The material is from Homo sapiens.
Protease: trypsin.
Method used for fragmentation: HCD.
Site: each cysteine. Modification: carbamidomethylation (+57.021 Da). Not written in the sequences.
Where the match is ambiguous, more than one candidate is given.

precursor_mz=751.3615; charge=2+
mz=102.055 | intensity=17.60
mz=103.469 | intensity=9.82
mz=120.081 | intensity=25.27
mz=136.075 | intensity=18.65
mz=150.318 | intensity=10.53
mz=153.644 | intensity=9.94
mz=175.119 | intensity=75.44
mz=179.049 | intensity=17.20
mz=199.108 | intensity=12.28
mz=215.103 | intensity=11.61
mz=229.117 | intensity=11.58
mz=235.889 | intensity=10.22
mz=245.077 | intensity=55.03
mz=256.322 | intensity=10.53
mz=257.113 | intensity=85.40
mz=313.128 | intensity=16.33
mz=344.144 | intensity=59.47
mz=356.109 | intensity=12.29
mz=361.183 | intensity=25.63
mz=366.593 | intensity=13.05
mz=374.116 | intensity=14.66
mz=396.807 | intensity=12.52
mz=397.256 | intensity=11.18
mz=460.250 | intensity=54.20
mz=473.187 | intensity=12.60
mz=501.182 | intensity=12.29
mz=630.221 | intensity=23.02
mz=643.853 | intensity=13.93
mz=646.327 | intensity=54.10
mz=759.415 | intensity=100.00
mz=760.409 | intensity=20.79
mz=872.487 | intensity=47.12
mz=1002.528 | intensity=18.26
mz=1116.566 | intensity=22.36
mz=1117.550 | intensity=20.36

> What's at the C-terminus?
Arginine (R).

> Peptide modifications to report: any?
Yes, list acetylation on the N-terminus.

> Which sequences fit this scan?
(+42.01)-DVEDEILWVGER [99%]

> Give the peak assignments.
102.055  E immonium
175.119  y1
229.117  a2
245.077  int(ED)
257.113  b2
344.144  int(VED)
356.109  int(EDE-H2O)
361.183  y3
374.116  int(EDE)
460.250  y4
473.187  a4
501.182  b4
630.221  b5
646.327  y5
759.415  y6
1116.566  y9

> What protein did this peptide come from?
Spectrin beta chain, non-erythrocytic 1 (SPTBN1, Q01082), residues 1493 to 1504.

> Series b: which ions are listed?
b2, b4 and b5.